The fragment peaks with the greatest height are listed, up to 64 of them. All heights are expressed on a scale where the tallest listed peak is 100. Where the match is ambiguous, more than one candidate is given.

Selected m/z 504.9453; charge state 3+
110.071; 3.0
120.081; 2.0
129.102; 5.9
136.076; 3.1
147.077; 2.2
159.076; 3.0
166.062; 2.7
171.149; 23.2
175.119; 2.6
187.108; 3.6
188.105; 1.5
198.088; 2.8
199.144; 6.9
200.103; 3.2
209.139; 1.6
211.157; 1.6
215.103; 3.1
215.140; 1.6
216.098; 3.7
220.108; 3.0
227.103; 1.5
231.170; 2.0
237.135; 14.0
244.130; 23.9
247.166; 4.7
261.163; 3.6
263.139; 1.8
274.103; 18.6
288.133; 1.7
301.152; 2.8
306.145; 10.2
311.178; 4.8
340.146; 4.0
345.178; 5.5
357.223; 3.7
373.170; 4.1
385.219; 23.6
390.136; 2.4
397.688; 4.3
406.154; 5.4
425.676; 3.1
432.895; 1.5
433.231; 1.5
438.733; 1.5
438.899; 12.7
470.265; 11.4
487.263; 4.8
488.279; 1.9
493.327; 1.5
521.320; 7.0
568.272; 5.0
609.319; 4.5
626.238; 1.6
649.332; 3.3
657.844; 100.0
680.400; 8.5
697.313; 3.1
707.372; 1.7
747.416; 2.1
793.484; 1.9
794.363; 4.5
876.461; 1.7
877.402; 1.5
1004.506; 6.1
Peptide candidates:
  VVPGRPIPEEYTR, 0.99
PTMs: none | Mass error: +2.9 ppm | Bonds covered: 8 of 12 | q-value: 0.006 | Source protein: Formate--tetrahydrofolate ligase (fhs, A0A1M6DXT7) | Precursor neutral mass: 1511.814 Da | Order not shown by the fragments: G4-R5, P6-I7, E10-T12
Assigned peaks: immonium Y = 136.08 | a2 = 171.15 | y1 = 175.12 | b2 = 199.14 | int(PE) = 227.10 | y6(2+) = 397.69 | y11(3+) = 438.90 | int(PGRPI) = 521.32 | y4 = 568.27 | y10(2+) = 609.32 | y11-NH3(2+) = 649.33 | y11(2+) = 657.84 | y5 = 697.31 | y12(2+) = 707.37 | y6 = 794.36 | y8 = 1004.51

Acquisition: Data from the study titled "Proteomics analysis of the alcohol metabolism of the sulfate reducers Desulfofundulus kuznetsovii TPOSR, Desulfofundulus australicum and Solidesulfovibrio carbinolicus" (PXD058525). Recorded for this sample: organism: Desulfofundulus kuznetsovii; strain: TPOSR; material: cells; genotype: wild type; treatment: electron donor: lactate (control); dose: 20 mM; time: mid-exponential phase; setting: 55 °C. The protease here was trypsin. The spectra come from Orbitrap Exploris 480, and fragmentation was by HCD.